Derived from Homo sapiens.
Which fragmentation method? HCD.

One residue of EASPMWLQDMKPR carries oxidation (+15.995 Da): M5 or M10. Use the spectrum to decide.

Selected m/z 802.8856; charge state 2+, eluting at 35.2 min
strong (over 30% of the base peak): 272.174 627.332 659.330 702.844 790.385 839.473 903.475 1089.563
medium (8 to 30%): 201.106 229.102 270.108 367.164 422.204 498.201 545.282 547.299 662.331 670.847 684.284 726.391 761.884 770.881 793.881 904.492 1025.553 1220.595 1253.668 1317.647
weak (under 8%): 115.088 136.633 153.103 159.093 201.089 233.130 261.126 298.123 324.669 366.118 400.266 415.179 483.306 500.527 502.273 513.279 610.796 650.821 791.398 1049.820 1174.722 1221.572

It is M10, and not M5, that fits y6 at 790.385, y7 at 903.475 and y8 at 1089.563. Localized to M10: EASPMWLQDM[Oxidation]KPR.

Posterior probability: 99%
Peak identities: 272.174 y2 +PR | 400.266 y3 +K | 547.299 y4 +M[Oxidation] | 662.331 y5 +D | 790.385 y6 +Q | 903.475 y7 +L | 1089.563 y8 +W | 545.282 y8^2 | 1220.595 y9 +M | 610.796 y9^2 | 1317.647 y10 +P | 659.330 y10^2 | 702.844 y11^2 +S | 201.089 b2 +EA | 483.306 y4-CH4SO | 726.391 y6-CH4SO | 839.473 y7-CH4SO | 1025.553 y8-CH4SO | 513.279 y8-CH4SO^2 | 627.332 y10-CH4SO^2 | 650.821 y10-NH3^2 | 670.847 y11-CH4SO^2 | 270.108 b3-H2O | 367.164 b4-H2O | 498.201 b5-H2O | 684.284 b6-H2O | 770.881 precursor-CH4SO^2 | 793.881 precursor-H2O^2 | 201.106 internal PM-CO | 229.102 internal PM | 415.179 internal PMW | 159.093 immonium W